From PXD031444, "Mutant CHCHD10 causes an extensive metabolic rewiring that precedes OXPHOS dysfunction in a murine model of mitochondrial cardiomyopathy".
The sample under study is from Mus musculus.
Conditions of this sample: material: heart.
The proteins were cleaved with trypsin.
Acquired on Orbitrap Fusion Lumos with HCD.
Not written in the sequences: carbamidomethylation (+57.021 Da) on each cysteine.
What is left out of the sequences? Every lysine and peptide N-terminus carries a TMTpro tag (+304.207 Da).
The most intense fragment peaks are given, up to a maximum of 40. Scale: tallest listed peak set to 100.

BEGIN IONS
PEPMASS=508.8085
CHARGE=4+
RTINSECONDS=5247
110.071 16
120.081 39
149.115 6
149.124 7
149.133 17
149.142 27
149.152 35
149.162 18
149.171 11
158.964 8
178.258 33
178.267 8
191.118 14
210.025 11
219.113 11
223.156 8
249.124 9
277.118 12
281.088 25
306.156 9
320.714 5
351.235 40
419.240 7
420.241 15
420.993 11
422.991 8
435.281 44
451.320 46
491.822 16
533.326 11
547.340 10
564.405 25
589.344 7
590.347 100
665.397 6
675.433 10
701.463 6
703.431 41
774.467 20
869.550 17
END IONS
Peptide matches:
1. DLGLAFEIPAHIK - 99%
Chemical formula: C83[13C]14H156N18[15N]4O24 | Monoisotopic mass: 2031.2014 Da | Precursor error: +1.7 ppm | Bond coverage: 10 of 12 | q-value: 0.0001 | Protein match: ATP-dependent RNA helicase DDX1 (Ddx1, Q91VR5) | Location: 211-223 | Organism: Mus musculus
Annotated peaks: {"110.071": "immonium H", "120.081": "immonium F", "191.118": "int AF-CO", "219.113": "int AF", "249.124": "int FE-CO", "277.118": "int FE", "306.156": "int PAH", "351.235": "y3²⁺", "419.240": "int IPAH", "420.241": "b1", "435.281": "y5²⁺", "451.320": "y1", "491.822": "y6²⁺", "533.326": "b2", "547.340": "y7-H2O²⁺", "564.405": "y2", "590.347": "b3", "665.397": "y9²⁺", "675.433": "a4", "701.463": "y3", "703.431": "b4", "774.467": "b5", "869.550": "y5"}